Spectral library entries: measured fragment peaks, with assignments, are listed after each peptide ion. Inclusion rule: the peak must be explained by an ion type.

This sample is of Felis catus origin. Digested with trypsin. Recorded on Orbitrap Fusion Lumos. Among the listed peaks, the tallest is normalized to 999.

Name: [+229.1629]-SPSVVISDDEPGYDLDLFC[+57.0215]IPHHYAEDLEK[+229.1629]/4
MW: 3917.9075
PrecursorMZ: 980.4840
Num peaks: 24
110.071 153 H immonium
136.076 187 Y immonium
230.170 604 cleaved tag
235.118 162 int PH
317.202 201 b1
376.276 351 y1
433.172 361 int PGYD
600.356 704 b4
618.402 358 y3
661.282 189 int PGYDLD
671.431 280 a5
699.424 999 b5
734.380 183 y10 2+
812.508 438 b6
870.927 179 y12 2+
933.509 254 y6
1014.564 262 b8
1096.571 542 y7
1115.062 223 y16 2+
1129.592 209 b9
1172.585 209 y17 2+
1233.630 198 y8
1258.636 398 b10
1467.738 313 y10
Confidence: firm

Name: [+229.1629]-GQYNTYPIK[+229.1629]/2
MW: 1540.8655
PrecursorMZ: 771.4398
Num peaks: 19
230.170 891 cleaved tag
287.192 109 b1
376.275 722 y1
387.254 122 a2
415.250 192 b2
550.319 70 a3
578.312 129 b3
586.411 999 y3
692.355 213 b4
749.476 154 y4
762.922 251 p-NH3 2+
765.409 94 a5
793.403 443 b5
850.522 89 y5
928.471 217 a6
938.453 101 b6-H2O
956.464 420 b6
964.565 74 y6
1053.518 81 b7
Confidence: firm

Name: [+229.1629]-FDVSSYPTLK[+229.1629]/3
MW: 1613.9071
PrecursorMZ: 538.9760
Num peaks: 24
120.081 189 F immonium
136.075 999 Y immonium
171.113 137 int PT-CO
181.097 51 int PT-H2O
199.107 87 int PT
230.170 439 cleaved tag
344.234 252 y4 2+
376.276 904 y1
377.238 74 b1
489.360 704 y2
492.265 480 b2
572.396 59 y3-H2O
590.407 571 y3
591.335 232 b3
660.357 192 b4-H2O
669.450 194 y4-H2O
678.366 322 b4
687.460 820 y4
737.403 246 a5
747.388 687 b5-H2O
765.398 809 b5
900.466 184 a6
910.452 203 b6-H2O
928.459 202 b6
Confidence: firm

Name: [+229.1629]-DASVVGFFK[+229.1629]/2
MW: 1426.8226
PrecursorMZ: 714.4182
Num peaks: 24
120.080 188 F immonium
230.170 999 cleaved tag
345.197 648 b1
376.275 732 y1
388.238 137 a2
416.233 377 b2
485.255 118 b3-H2O
503.266 710 b3
523.343 394 y2
574.339 333 a4
584.322 124 b4-H2O
602.334 846 b4
670.411 315 y3
701.402 606 b5
705.412 325 p-H2O 2+
727.433 911 y4
758.423 395 b6
826.500 582 y5
877.496 195 a7
905.489 283 b7
925.563 176 y6
1012.604 325 y7
1052.558 243 b8
1083.646 389 y8
Confidence: firm

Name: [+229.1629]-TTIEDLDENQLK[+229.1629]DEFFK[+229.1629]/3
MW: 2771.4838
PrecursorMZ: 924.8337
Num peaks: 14
230.169 999 cleaved tag
331.217 118 b1
376.274 449 y1
432.264 226 b2
523.344 113 y2
545.348 123 b3
670.412 149 y3
789.415 375 b5
799.452 272 y4
878.487 157 y10 2+
902.495 105 b6
914.481 181 y5
919.159 351 p-NH3 3+
1017.526 240 b7
Confidence: firm